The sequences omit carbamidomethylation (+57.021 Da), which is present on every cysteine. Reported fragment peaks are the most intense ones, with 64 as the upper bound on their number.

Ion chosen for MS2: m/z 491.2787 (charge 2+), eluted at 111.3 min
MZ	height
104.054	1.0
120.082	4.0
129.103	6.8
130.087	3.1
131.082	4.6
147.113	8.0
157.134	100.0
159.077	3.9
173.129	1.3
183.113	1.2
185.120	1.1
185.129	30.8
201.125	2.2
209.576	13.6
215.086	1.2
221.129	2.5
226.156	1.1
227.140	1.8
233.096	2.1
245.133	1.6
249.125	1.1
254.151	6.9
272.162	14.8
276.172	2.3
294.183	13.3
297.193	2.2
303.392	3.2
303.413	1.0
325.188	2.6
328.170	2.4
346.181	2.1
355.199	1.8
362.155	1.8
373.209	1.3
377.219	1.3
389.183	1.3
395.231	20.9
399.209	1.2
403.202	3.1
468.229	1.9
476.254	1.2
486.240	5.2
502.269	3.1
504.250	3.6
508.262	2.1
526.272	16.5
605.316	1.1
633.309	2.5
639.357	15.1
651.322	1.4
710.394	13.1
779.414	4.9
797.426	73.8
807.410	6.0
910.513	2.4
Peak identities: {"147.113": "y1+", "294.183": "y2+", "395.231": "y3+", "526.272": "y4+", "639.357": "y5+", "710.394": "y6+", "797.426": "y7+", "910.513": "y8+", "185.129": "b2+", "272.162": "b3+", "129.103": "y1-H2O+", "130.087": "y1-NH3+", "276.172": "y2-H2O+", "377.219": "y3-H2O+", "508.262": "y4-H2O+", "779.414": "y7-H2O+", "254.151": "b3-H2O+", "325.188": "b4-H2O+", "157.134": "a2+", "131.082": "internal SA-CO", "159.077": "internal SA", "173.129": "internal LS-CO", "183.113": "internal LS-H2O", "201.125": "internal LS", "215.086": "internal MT-H2O", "221.129": "internal TF-CO", "233.096": "internal MT", "245.133": "internal LM", "249.125": "internal TF", "328.170": "internal LMT-H2O", "346.181": "internal LMT", "403.202": "internal SALM", "104.054": "imm. M", "120.082": "imm. F"}
Rank 1: ALSALMTFK
Estimated confidence: very strong, 99%
Share of listed intensity explained: 87%
Bond coverage: 8 of 8
Measured neutral mass: 980.543 Da

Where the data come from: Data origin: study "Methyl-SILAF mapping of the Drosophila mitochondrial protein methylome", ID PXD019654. Taxon: Drosophila melanogaster. Peptides were produced with trypsin as the protease. Note that fragmentation was by HCD.